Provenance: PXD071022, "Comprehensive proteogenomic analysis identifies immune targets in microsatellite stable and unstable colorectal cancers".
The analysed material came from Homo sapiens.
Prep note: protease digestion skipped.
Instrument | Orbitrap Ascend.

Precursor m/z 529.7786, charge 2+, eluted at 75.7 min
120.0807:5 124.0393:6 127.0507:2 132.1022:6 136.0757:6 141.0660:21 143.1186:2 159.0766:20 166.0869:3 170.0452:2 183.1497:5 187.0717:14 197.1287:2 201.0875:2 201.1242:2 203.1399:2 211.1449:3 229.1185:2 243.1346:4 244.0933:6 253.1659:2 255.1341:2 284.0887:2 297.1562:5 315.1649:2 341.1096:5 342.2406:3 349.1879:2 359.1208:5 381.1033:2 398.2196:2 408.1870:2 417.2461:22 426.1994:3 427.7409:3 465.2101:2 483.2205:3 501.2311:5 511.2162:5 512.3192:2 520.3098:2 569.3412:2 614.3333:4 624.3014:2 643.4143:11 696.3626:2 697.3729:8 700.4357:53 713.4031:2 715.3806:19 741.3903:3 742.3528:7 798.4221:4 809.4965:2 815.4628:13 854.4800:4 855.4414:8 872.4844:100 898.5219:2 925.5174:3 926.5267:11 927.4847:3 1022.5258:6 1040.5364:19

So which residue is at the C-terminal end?
The residue is leucine or isoleucine (L/I).

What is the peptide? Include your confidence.
1) GEGDGIIREL (confidence 0.99)

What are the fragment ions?
y1 132.1022
a2 159.0766
b2 187.0717
y2-H2O 243.1346
b3 244.0933
b4-H2O 341.1096
b4 359.1208
y3 417.2461
y8-H2O++ 427.7409
b6-H2O 511.2162
y4-H2O 512.3192
b7-H2O 624.3014
y5 643.4143
y6 700.4357
y7 815.4628
y8-H2O 854.4800
y8 872.4844